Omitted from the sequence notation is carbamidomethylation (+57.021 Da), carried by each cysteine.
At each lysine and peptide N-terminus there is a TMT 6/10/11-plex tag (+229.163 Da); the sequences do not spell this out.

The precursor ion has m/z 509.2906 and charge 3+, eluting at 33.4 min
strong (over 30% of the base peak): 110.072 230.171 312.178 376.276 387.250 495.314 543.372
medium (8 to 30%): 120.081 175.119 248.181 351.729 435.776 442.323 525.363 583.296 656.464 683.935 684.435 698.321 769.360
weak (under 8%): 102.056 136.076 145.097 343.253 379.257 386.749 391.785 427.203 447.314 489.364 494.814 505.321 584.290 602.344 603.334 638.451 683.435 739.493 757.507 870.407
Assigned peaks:
  175.119 y1
  312.178 y2
  427.203 y3
  583.296 y5
  698.321 y6
  769.360 y7
  870.407 y8
  343.253 b1
  442.323 b2
  543.372 b3
  757.507 b5
  525.363 b3-18
  638.451 b4-18
  739.493 b5-18
  110.072 imm. H
  230.171 whole tag
Sequence: LVTITADGVDHR
Estimated confidence: 99%
Matched intensity: 39% | Cleavages seen: 10 of 11 | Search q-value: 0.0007 | Protein's organism: Rattus norvegicus | Peptide ends: one end was not made by the enzyme

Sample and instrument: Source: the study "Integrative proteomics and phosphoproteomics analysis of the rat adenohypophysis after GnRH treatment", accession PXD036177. The sample analysed here came from Rattus norvegicus. The sample: material: adenohypophysis; multiplexed conditions: negative control and GnRH (gonadorelin) treated. Digestion was done with trypsin. MS instrument: Q Exactive HF | fragmentation: HCD.